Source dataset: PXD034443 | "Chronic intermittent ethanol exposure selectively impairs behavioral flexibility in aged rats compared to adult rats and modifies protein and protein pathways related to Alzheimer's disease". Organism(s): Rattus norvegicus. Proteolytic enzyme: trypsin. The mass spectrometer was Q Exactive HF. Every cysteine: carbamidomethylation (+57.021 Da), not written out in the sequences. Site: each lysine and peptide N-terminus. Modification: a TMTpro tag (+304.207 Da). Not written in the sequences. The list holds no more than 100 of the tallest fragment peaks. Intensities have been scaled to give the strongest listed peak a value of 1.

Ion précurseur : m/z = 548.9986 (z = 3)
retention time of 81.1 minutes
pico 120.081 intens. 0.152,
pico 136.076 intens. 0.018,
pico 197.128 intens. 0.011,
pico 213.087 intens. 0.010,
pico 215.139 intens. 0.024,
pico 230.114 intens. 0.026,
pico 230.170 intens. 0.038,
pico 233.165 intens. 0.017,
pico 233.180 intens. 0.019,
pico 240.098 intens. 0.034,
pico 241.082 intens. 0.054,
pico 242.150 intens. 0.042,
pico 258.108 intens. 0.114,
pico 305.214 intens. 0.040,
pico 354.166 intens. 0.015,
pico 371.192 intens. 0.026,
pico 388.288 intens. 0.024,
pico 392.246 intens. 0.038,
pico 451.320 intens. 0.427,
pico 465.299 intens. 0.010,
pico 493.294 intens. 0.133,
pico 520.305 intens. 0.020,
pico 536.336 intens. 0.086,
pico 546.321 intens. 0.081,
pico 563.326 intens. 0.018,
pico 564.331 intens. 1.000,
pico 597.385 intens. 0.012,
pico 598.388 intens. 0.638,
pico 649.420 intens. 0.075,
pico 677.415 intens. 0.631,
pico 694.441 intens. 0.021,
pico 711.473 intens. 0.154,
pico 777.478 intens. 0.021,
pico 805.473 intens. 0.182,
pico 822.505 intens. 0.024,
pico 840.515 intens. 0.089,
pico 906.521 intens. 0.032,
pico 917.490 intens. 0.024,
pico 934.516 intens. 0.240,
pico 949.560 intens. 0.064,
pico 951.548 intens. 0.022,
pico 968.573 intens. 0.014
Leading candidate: STAIQELFK (99%)
Chemical formula: C63[13C]14H127N13[15N]4O21; Monoisotopic mass: 1643.9744 Da; Error: -0.2 ppm; Matched intensity: 93%; Cleavages seen: 8 of 8; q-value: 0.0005; Precursor neutral mass: 1643.974 Da; Order taken from the database: none
Peak labels:
564.331,b3
598.388,y2
677.415,b4
451.320,y1
934.516,b6
805.473,b5
711.473,y3
120.081,imm. F
493.294,b2
258.108,int QE
840.515,y4
536.336,a3
546.321,b3-H2O
649.420,a4
242.150,int IQ
305.214,whole tag
392.246,b1
240.098,int QE-H2O
906.521,a6
371.192,int IQE
230.114,int QE-CO
917.490,b6-NH3
822.505,y4-H2O
951.548,y5-NH3
777.478,a5
694.441,y3-NH3
968.573,y5
465.299,a2